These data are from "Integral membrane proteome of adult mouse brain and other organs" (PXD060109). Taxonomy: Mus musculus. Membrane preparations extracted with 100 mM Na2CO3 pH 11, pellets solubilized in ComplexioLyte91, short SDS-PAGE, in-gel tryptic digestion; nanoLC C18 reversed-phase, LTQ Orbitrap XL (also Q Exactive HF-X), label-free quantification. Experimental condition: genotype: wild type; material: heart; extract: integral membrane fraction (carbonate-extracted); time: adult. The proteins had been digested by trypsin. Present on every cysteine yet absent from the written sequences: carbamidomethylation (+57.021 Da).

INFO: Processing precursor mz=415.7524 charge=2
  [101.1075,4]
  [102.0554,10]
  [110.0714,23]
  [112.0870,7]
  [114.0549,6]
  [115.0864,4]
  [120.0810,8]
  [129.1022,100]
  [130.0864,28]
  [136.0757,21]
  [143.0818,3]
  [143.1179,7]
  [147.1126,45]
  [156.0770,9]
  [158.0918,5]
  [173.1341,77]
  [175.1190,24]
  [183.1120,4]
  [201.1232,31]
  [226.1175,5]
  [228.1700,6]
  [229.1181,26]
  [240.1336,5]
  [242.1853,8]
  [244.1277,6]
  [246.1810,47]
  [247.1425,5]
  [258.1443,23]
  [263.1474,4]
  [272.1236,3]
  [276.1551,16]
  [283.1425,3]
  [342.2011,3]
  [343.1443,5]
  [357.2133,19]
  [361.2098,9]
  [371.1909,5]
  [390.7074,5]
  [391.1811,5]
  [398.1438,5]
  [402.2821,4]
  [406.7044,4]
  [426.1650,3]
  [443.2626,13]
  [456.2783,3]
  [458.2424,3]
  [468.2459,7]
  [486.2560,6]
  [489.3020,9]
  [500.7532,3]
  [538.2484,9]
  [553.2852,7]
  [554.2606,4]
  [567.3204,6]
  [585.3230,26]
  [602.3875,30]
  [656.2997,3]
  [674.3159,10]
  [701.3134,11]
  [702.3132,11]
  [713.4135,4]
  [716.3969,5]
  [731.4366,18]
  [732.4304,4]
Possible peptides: {"VEIKDVK": "probable"}
PTMs: none; Molecular formula: C37H67N9O12; Calculated monoisotopic mass: 829.4909 Da; Precursor error: -0.8 ppm; Explained intensity: 51%; Measured neutral mass: 829.490 Da
Labelled peaks: y1 +K at 147.11 | y2 +V at 246.18 | y3 +D at 361.21 | y4 +K at 489.30 | y5 +I at 602.39 | y6 +E at 731.44 | b2 +VE at 229.12 | b3 +I at 342.20 | b5 +KD at 585.32 | y1-H2O at 129.10 | y1-NH3 at 130.09 | y2-H2O at 228.17 | y6-H2O at 713.41 | y6-H2O^2 at 357.21 | a2 at 201.12 | int IKDV at 456.28 | int EIKD at 486.26 | imm. K at 101.11 | imm. E at 102.06